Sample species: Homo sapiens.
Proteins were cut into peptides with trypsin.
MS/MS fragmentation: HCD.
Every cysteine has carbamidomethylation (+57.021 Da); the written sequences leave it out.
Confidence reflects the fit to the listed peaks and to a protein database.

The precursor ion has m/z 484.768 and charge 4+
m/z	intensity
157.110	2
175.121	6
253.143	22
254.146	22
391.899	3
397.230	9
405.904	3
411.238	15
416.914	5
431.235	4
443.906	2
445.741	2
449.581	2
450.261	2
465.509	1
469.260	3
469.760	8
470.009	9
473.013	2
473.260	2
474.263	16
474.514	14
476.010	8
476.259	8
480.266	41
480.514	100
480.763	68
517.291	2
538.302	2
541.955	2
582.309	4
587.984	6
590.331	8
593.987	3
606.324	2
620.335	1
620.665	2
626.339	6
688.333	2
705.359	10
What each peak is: 175.121 (y_1) | 590.331 (y_5) | 705.359 (y_6) | 431.235 (y_7^2) | 541.955 (y_16^3) | 593.987 (y_17^3) | 445.741 (y_17^4) | 157.110 (b_2^2) | 538.302 (b_11^2) | 411.238 (b_12^3) | 449.581 (b_13^3) | 587.984 (b_17^3) | 688.333 (y_6-NH3) | 606.324 (y_11-NH3^2) | 450.261 (b_4-NH3) | 480.266 (prec-H2O^4) | 480.514 (prec-NH3^4) | 480.763 (prec-NH3^4 iso1)
Ranking: {"RRPGPSGPGGRRDSSIQR": 0.90}
Chemical formula: C77H134N34O25
Monoisotopic mass: 1935.0259 Da
Intensity explained: 64%
Cleavages seen: 6 of 17
Residues whose order the peaks leave open: P3-R11, S14-Q17